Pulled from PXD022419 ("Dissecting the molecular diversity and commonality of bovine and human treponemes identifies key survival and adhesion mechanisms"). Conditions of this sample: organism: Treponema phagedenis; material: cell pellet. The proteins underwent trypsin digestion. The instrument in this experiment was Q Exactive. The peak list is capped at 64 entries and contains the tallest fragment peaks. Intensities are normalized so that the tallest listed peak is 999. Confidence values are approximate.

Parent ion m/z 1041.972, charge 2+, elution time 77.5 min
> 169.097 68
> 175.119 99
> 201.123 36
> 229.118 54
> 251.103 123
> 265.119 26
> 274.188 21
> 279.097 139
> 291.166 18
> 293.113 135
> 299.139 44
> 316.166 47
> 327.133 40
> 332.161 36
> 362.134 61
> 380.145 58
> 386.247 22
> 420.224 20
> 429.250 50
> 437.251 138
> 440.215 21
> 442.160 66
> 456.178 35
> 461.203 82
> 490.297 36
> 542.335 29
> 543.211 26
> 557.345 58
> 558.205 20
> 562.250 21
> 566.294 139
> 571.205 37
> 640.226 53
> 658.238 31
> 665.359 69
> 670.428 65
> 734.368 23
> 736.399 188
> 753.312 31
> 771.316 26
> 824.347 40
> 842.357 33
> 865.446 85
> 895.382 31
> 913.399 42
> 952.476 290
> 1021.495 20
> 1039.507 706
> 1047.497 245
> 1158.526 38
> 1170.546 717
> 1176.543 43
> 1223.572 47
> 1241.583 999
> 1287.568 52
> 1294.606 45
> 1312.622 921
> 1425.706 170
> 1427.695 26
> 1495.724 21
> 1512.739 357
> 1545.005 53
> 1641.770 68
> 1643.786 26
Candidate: DYYESLAAMSSEAVEYVR 99%
Chemical formula: C91H135N21O33S
Share of listed intensity explained: 85%
Cleavages seen: 16 of 17
Precursor neutral mass: 2081.929 Da
Fragment assignments:
> 169.097 68 none
> 175.119 99 y1
> 201.123 36 int(SL)
> 229.118 54 int(VE)
> 251.103 123 a2
> 265.119 26 int(YE-CO)
> 274.188 21 y2
> 279.097 139 b2
> 291.166 18 none
> 293.113 135 int(YE)
> 299.139 44 int(YY-CO)
> 316.166 47 none
> 327.133 40 int(YY)
> 332.161 36 none
> 362.134 61 int(YES-H2O)
> 380.145 58 int(YES)
> 386.247 22 none
> 420.224 20 y3-NH3
> 429.250 50 none
> 437.251 138 y3
> 440.215 21 none
> 442.160 66 b3
> 456.178 35 int(YYE)
> 461.203 82 none
> 490.297 36 none
> 542.335 29 none
> 543.211 26 a4
> 557.345 58 none
> 558.205 20 none
> 562.250 21 none
> 566.294 139 y4
> 571.205 37 b4
> 640.226 53 b5-H2O
> 658.238 31 b5
> 665.359 69 y5
> 670.428 65 none
> 734.368 23 none
> 736.399 188 y6
> 753.312 31 b6-H2O
> 771.316 26 b6
> 824.347 40 b7-H2O
> 842.357 33 b7
> 865.446 85 y7
> 895.382 31 b8-H2O
> 913.399 42 b8
> 952.476 290 y8
> 1021.495 20 y9-H2O
> 1039.507 706 y9
> 1047.497 245 none
> 1158.526 38 none
> 1170.546 717 y10
> 1176.543 43 none
> 1223.572 47 y11-H2O
> 1241.583 999 y11
> 1287.568 52 none
> 1294.606 45 y12-H2O
> 1312.622 921 y12
> 1425.706 170 y13
> 1427.695 26 none
> 1495.724 21 y14-NH3
> 1512.739 357 y14
> 1545.005 53 none
> 1641.770 68 y15
> 1643.786 26 none